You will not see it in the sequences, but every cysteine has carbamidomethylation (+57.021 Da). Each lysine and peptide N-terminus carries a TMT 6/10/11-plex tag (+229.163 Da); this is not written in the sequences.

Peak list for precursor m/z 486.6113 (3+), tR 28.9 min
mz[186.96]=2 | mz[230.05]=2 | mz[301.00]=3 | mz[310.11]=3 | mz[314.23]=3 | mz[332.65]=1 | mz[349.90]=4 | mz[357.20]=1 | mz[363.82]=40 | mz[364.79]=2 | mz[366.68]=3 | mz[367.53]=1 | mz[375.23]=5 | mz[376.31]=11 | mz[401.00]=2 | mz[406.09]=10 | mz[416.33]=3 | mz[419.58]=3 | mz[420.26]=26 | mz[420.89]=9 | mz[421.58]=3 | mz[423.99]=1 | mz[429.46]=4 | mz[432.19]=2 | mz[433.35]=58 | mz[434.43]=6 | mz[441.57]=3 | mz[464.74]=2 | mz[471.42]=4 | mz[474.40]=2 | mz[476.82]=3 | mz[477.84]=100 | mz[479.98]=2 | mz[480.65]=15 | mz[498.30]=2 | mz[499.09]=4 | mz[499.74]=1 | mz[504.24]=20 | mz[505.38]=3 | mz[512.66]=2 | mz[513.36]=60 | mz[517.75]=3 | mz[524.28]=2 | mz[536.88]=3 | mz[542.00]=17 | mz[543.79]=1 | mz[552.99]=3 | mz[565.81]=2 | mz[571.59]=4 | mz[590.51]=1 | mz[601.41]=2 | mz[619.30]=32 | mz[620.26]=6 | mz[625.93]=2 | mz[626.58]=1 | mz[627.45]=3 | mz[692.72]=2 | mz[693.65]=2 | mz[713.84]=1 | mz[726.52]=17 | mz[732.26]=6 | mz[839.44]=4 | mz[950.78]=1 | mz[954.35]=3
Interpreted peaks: 376.31 is y1 +K, 433.35 is y2 +G, 504.24 is y3 +A, 619.30 is y4 +D, 310.11 is y4^2, 366.68 is y5^2 +L, 627.45 is b3 +HME, 314.23 is b3^2, 726.52 is b4 +V, 363.82 is b4^2, 839.44 is b5 +L, 420.26 is b5^2, 954.35 is b6 +D, 477.84 is b6^2, 513.36 is b7^2 +A, 542.00 is b8^2 +G, 434.43 is y2 13C, 505.38 is y3 13C, 620.26 is y4 13C
Proposed peptide: HMEVLDAGK
How sure: confident, 99%
Mods: only the fixed ones
Chemical formula: C58[13C]8H110N14[15N]2O18S
Bonds covered: 6 of 8
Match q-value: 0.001
Source protein: Purine nucleoside phosphorylase (Pnp, P23492)
Position in protein: 257-265
Observed mass: 1456.812 Da
Order not fixed by the main ion series: H1-E3

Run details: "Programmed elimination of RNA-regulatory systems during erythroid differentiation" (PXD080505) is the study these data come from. Organisms in this study: Homo sapiens and Mus musculus. Enzyme: trypsin. The method of fragmentation was CID. Fragment tolerance: 0.5 m/z.